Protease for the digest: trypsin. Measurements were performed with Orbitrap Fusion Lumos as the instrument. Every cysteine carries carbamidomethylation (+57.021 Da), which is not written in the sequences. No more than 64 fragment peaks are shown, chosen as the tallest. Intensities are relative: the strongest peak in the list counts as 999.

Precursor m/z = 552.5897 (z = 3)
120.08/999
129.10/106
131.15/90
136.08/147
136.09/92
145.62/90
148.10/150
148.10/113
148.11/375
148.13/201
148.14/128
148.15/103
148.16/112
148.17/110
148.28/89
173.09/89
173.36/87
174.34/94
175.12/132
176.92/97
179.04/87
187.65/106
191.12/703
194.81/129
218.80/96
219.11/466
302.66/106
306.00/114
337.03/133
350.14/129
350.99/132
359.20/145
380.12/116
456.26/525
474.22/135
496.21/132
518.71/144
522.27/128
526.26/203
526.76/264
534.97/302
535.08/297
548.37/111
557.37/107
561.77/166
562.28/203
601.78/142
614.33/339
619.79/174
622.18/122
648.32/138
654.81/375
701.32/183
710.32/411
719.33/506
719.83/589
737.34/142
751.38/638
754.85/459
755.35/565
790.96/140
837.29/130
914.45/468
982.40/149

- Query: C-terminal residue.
  R, that is, arginine.

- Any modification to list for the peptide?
  No modifications to list.

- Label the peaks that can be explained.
  - 175.12: y1 +R
- 359.20: y3 +PS
- 456.26: y4 +P
- 614.33: y6 +SA
- 751.38: y7 +H
- 914.45: y8 +Y
- 526.26: y9 2+ +H
- 561.77: y10 2+ +A
- 654.81: y12 2+ +AD
- 719.33: y13 2+ +E
- 754.85: y14 2+ +A
- 219.11: b2 +FA
- 710.32: y13-H2O 2+
- 191.12: a2
- 120.08: imm. F
- 136.08: imm. Y
- 526.76: y9 2+ M+1
- 562.28: y10 2+ M+1
- 719.83: y13 2+ M+1
- 755.35: y14 2+ M+1

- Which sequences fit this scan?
  1) FAEADAHYHSAPPSR	confident, 99%

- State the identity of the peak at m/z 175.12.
  m/z 175.12 is due to y1, that is, the last residue (R), charge 1+.

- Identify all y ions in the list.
  y1, y3, y4, y6, y7, y8, y9, y10, y12, y13 and y14.